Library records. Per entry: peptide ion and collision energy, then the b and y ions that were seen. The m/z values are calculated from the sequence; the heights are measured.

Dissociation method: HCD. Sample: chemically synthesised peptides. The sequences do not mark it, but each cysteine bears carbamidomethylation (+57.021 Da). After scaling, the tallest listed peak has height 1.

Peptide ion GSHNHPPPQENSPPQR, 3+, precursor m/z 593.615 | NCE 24
- 1282.56 (I=0.01) [b12]
- 1081.48 (I=0.02) [b10]
- 1052.51 (I=0.05) [y9]
- 955.46 (I=0.03) [y8]
- 952.44 (I=0.03) [b9]
- 827.40 (I=0.18) [y7]
- 817.89 (I=0.01) [y14 2+]
- 802.86 (I=0.03) [b15 2+]
- 749.36 (I=0.07) [y13 2+]
- 698.36 (I=0.18) [y6]
- 692.34 (I=0.01) [y12 2+]
- 641.78 (I=0.26) [b12 2+]
- 630.27 (I=0.05) [b6]
- 623.81 (I=1.00) [y11 2+]
- 598.27 (I=0.20) [b11 2+]
- 584.32 (I=0.14) [y5]
- 575.29 (I=0.13) [y10 2+]
- 541.24 (I=0.25) [b10 2+]
- 533.22 (I=0.51) [b5]
- 526.76 (I=0.05) [y9 2+]
- 497.28 (I=0.27) [y4]
- 476.72 (I=0.22) [b9 2+]
- 414.20 (I=0.01) [y7 2+]
- 412.69 (I=0.04) [b8 2+]
- 400.23 (I=0.03) [y3]
- 396.16 (I=0.02) [b4]
- 364.17 (I=0.08) [b7 2+]
- 349.68 (I=0.01) [y6 2+]
- 315.64 (I=0.01) [b6 2+]
- 292.66 (I=0.01) [y5 2+]
- 282.12 (I=0.02) [b3]
- 249.15 (I=0.08) [y4 2+]
- 175.12 (I=0.01) [y1]

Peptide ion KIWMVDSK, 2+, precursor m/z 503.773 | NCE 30
- 878.44 (I=0.36) [y7]
- 860.43 (I=0.03) [b7]
- 773.40 (I=0.26) [b6]
- 765.36 (I=1.00) [y6]
- 658.37 (I=0.05) [b5]
- 579.28 (I=0.24) [y5]
- 559.31 (I=0.02) [b4]
- 448.24 (I=0.21) [y4]
- 428.27 (I=0.05) [b3]
- 349.17 (I=0.20) [y3]
- 242.19 (I=0.10) [b2]
- 234.14 (I=0.75) [y2]
- 147.11 (I=0.13) [y1]

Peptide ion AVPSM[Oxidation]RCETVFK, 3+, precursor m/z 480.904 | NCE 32
- 939.47 (I=0.01) [y7]
- 783.37 (I=0.01) [y6]
- 635.80 (I=1.00) [y10 2+]
- 623.34 (I=0.01) [y5]
- 587.27 (I=0.46) [y9 2+]
- 543.76 (I=0.08) [y8 2+]
- 494.30 (I=0.06) [y4]
- 470.24 (I=0.03) [y7 2+]
- 393.25 (I=0.04) [y3]
- 294.18 (I=0.43) [y2]
- 171.11 (I=0.32) [b2]
- 147.11 (I=0.31) [y1]

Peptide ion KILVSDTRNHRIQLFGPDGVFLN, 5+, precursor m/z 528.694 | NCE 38
- 1124.12 (I=0.03) [b20 2+]
- 1074.59 (I=0.44) [b19 2+]
- 1046.08 (I=0.23) [b18 2+]
- 988.56 (I=0.02) [b17 2+]
- 940.04 (I=0.17) [b16 2+]
- 911.53 (I=0.05) [b15 2+]
- 837.99 (I=0.03) [b14 2+]
- 781.45 (I=0.04) [b13 2+]
- 716.73 (I=0.04) [b19 3+]
- 697.72 (I=0.04) [b18 3+]
- 656.40 (I=0.11) [b6]
- 628.34 (I=0.01) [y16 3+]
- 627.03 (I=0.12) [b16 3+]
- 608.02 (I=0.02) [b15 3+]
- 559.00 (I=0.03) [b14 3+]
- 521.30 (I=0.03) [b13 3+]
- 454.34 (I=0.03) [b4]
- 393.21 (I=0.02) [y3]
- 355.27 (I=0.05) [b3]
- 246.14 (I=0.10) [y2]
- 242.19 (I=0.09) [b2]
- 133.06 (I=1.00) [y1]

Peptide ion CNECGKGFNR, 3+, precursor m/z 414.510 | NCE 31
- 838.40 (I=0.06) [y7]
- 678.37 (I=0.20) [y6]
- 621.35 (I=0.06) [y5]
- 541.25 (I=0.23) [y9 2+]
- 493.25 (I=1.00) [y4]
- 484.22 (I=0.22) [y8 2+]
- 436.23 (I=0.30) [y3]
- 419.70 (I=0.36) [y7 2+]
- 404.12 (I=0.04) [b3]
- 339.69 (I=0.19) [y6 2+]
- 311.18 (I=0.03) [y5 2+]
- 289.16 (I=0.13) [y2]
- 175.12 (I=0.57) [y1]

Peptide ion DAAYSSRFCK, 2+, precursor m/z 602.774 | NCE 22
- 1058.44 (I=0.21) [b9]
- 1018.48 (I=0.22) [y8]
- 947.44 (I=0.63) [y7]
- 898.41 (I=0.12) [b8]
- 784.38 (I=0.80) [y6]
- 751.34 (I=0.05) [b7]
- 697.35 (I=0.20) [y5]
- 545.26 (I=1.00) [y9 2+]
- 509.74 (I=0.93) [y8 2+]
- 508.20 (I=0.07) [b5]
- 474.22 (I=0.57) [y7 2+]
- 454.21 (I=0.06) [y3]
- 421.17 (I=0.16) [b4]
- 307.14 (I=0.09) [y2]
- 258.11 (I=0.70) [b3]
- 187.07 (I=0.46) [b2]
- 147.11 (I=0.15) [y1]

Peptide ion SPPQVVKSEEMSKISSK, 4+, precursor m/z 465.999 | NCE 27
- 790.42 (I=0.04) [y14 2+]
- 780.43 (I=0.02) [y7]
- 726.39 (I=0.07) [y13 2+]
- 676.86 (I=0.03) [y12 2+]
- 627.32 (I=0.04) [y11 2+]
- 591.99 (I=0.10) [y16 3+]
- 563.28 (I=0.04) [y10 2+]
- 559.63 (I=1.00) [y15 3+]
- 541.28 (I=0.02) [b10 2+]
- 434.26 (I=0.02) [y4]
- 321.18 (I=0.02) [y3]
- 234.14 (I=0.01) [y2]
- 185.09 (I=0.14) [b2]
- 147.11 (I=0.11) [y1]

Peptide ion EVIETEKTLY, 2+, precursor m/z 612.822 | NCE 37
- 996.52 (I=0.06) [y8]
- 930.48 (I=0.09) [b8]
- 883.44 (I=0.16) [y7]
- 829.43 (I=0.03) [b7]
- 754.40 (I=0.25) [y6]
- 653.35 (I=0.15) [y5]
- 524.31 (I=0.39) [y4]
- 471.24 (I=0.07) [b4]
- 442.22 (I=0.17) [y7 2+]
- 396.21 (I=0.03) [y3]
- 342.20 (I=0.09) [b3]
- 295.17 (I=0.14) [y2]
- 229.12 (I=1.00) [b2]
- 182.08 (I=0.74) [y1]

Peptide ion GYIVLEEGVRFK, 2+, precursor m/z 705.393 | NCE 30
- 1263.67 (I=0.01) [b11]
- 1189.69 (I=0.10) [y10]
- 1116.60 (I=0.06) [b10]
- 1076.61 (I=0.60) [y9]
- 977.54 (I=1.00) [y8]
- 960.50 (I=0.04) [b9]
- 864.46 (I=0.70) [y7]
- 804.41 (I=0.02) [b7]
- 735.41 (I=0.33) [y6]
- 676.88 (I=0.02) [y11 2+]
- 675.37 (I=0.04) [b6]
- 606.37 (I=0.30) [y5]
- 595.35 (I=0.25) [y10 2+]
- 549.35 (I=0.04) [y4]
- 546.33 (I=0.07) [b5]
- 538.81 (I=0.29) [y9 2+]
- 489.27 (I=0.11) [y8 2+]
- 450.28 (I=0.09) [y3]
- 433.24 (I=0.30) [b4]
- 432.73 (I=0.02) [y7 2+]
- 334.18 (I=0.82) [b3]
- 294.18 (I=0.05) [y2]
- 221.09 (I=0.32) [b2]
- 147.11 (I=0.05) [y1]